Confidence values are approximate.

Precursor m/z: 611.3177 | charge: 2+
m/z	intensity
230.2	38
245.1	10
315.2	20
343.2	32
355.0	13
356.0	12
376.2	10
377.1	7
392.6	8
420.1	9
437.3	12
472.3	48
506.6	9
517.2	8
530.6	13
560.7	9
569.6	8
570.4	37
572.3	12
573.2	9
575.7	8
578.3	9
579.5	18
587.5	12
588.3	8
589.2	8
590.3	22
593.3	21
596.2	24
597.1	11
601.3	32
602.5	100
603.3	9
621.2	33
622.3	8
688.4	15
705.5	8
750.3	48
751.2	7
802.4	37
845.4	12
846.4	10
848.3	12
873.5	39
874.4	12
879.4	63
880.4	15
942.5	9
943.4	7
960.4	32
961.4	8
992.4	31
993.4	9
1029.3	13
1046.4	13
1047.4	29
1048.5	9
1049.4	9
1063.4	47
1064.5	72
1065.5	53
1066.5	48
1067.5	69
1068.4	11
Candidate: (tmt)-LEESNASSR [99%]
PTMs: a TMT 6/10/11-plex tag on the N-terminus
Calculated monoisotopic mass: 1220.6200 Da
Error: +0.7 ppm
Share of listed intensity explained: 46%
Cleavages seen: 8 of 8
Observed mass: 1220.621 Da
Order not shown by the fragments: none
Interpreted peaks:
230.2	38	?
245.1	10	y2-NH3
315.2	20	a1
343.2	32	b1
355.0	13	?
356.0	12	?
376.2	10	?
377.1	7	?
392.6	8	?
420.1	9	y4
437.3	12	?
472.3	48	b2
506.6	9	?
517.2	8	y5-NH3
530.6	13	?
560.7	9	?
569.6	8	?
570.4	37	?
572.3	12	?
573.2	9	?
575.7	8	?
578.3	9	?
579.5	18	?
587.5	12	?
588.3	8	?
589.2	8	?
590.3	22	?
593.3	21	?
596.2	24	?
597.1	11	?
601.3	32	b3
602.5	100	precursor-H2O²⁺
603.3	9	?
621.2	33	y6
622.3	8	y6 M+1
688.4	15	b4
705.5	8	?
750.3	48	y7
751.2	7	y7 M+1
802.4	37	b5
845.4	12	a6
846.4	10	?
848.3	12	?
873.5	39	b6
874.4	12	b6 M+1
879.4	63	y8
880.4	15	y8 M+1
942.5	9	b7-H2O
943.4	7	?
960.4	32	b7
961.4	8	b7 M+1
992.4	31	?
993.4	9	?
1029.3	13	?
1046.4	13	?
1047.4	29	b8
1048.5	9	b8 M+1
1049.4	9	?
1063.4	47	?
1064.5	72	?
1065.5	53	?
1066.5	48	?
1067.5	69	?
1068.4	11	?

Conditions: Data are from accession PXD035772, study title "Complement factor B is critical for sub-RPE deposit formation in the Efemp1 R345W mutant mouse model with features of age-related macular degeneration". The sample derives from Mus musculus. Protease: trypsin. Note that the data were acquired on Orbitrap Fusion Lumos with CID fragmentation. Fragment m/z values are accurate only to about 0.5.